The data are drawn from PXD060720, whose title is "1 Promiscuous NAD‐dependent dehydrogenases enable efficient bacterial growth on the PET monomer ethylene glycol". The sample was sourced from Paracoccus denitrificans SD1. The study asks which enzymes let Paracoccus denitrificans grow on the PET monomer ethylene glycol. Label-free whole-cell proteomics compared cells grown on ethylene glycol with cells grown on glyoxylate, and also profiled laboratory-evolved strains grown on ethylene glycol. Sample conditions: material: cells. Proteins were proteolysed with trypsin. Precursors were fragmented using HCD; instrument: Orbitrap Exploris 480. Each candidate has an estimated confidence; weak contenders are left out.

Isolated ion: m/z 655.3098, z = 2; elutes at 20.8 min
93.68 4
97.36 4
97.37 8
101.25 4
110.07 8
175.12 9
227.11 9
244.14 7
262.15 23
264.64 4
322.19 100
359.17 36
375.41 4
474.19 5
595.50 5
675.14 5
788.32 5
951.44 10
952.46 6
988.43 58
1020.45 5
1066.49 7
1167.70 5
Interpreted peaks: 175.12 -> y(1) | 322.19 -> y(2) | 951.44 -> y(8) | 1066.49 -> y(9) | 244.14 -> b(2) | 359.17 -> b(3) | 474.19 -> b(4) | 988.43 -> b(9) | 227.11 -> b(2)-NH3
Top candidate: SRN(deam)DQVATDFR (confident, 99%)
Modifications: deamidation on N3
Calculated mass: 1308.6058 Da
Precursor error: -0.6 ppm
Intensity explained: 72%
Species: Paracoccus denitrificans